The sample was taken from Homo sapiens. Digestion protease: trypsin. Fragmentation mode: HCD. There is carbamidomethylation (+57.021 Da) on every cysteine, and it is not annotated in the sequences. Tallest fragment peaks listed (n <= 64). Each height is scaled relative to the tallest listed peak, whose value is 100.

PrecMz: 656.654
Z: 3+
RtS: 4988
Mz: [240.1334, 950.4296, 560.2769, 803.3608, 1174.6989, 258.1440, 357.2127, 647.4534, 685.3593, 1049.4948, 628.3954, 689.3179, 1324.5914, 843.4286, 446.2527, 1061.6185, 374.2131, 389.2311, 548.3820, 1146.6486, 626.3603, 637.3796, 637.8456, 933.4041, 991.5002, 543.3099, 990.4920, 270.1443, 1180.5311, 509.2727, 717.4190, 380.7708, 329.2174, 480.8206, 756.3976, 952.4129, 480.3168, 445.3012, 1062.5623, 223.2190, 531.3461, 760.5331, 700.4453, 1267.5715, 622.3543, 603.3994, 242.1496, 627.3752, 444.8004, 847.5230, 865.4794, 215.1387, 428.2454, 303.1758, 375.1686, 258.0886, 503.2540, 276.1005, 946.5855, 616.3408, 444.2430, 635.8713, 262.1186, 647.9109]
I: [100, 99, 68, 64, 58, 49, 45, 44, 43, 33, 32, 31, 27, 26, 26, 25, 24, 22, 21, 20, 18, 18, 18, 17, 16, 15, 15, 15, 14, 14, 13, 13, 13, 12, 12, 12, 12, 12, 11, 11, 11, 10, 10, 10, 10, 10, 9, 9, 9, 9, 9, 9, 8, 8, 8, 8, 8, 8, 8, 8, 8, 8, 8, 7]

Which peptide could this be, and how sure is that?
[+43.0058]-TLVSTVGSMVFNEGEAQR (99%)

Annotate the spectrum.
240.1334 = b2-H2O | 950.4296 = y8 | 560.2769 = y5 | 803.3608 = y7 | 258.1440 = b2 | 357.2127 = b3 | 1049.4948 = y9 | 689.3179 = y6 | 1324.5914 = y12 | 374.2131 = y3 | 933.4041 = y8-NH3 | 1180.5311 = y10 | 329.2174 = a3 | 1267.5715 = y11 | 303.1758 = y2 | 375.1686 = VGSM internal | 258.0886 = GSM-H2O internal | 503.2540 = y4 | 276.1005 = GSM internal | 444.2430 = b4 | 262.1186 = FN internal

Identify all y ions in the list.
y2, y3, y4, y5, y6, y7, y8, y9, y10, y11 and y12.